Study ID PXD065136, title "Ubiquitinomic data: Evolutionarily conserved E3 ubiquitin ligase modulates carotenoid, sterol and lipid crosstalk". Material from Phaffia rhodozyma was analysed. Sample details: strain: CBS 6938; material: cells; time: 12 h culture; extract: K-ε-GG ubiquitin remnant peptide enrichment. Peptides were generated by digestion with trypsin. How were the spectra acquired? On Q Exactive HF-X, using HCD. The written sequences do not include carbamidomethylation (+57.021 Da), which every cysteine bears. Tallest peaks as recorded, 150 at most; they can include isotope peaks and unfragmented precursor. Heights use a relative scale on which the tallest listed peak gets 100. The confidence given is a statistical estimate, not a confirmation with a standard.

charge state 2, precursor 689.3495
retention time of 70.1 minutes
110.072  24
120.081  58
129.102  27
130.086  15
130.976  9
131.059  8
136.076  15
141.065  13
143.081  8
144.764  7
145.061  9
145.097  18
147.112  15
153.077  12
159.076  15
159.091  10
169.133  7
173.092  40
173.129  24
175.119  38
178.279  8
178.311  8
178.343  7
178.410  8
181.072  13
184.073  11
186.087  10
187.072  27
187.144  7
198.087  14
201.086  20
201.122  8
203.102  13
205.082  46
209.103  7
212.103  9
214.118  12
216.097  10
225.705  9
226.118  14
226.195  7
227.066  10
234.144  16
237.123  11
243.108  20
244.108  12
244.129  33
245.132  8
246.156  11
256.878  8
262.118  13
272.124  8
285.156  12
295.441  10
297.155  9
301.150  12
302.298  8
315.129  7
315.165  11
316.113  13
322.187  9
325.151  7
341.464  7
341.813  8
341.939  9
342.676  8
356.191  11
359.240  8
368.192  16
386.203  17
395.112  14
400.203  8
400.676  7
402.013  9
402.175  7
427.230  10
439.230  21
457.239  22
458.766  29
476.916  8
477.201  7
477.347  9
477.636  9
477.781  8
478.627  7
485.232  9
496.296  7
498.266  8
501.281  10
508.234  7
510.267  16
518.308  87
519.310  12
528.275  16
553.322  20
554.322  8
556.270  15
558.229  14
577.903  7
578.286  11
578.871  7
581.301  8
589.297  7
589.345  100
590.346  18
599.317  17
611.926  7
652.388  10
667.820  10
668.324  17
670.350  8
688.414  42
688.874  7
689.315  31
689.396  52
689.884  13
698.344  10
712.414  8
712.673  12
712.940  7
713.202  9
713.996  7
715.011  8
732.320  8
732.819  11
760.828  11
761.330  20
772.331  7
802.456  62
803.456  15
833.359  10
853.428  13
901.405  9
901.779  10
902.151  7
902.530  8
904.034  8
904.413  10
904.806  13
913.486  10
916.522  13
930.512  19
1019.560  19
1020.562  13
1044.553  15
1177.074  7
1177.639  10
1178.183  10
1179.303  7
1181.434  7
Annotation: y1 +R 175.119, y2 +F 322.187, y4 +PV 518.308, y5 +A 589.345, y7 +NV 802.456, y8 +Q 930.512, y9 +N 1044.553, b2 +EG 187.072, y4-NH3 501.281, y8-NH3 913.486, b5-H2O 558.229, b7-NH3 772.331, a2 159.076, int NVA 285.156, imm. F 120.081, y4 iso1 519.310, y5 iso1 590.346, y7 iso1 803.456
Suggested sequence: EGFNQNVAPVFR
Probability: 99%
PTMs: none | Precursor error: +0.5 ppm | Backbone bonds with an ion: 8 of 11 | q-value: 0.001 | Residues whose order the peaks leave open: E1-G2, N6-V7, P9-V10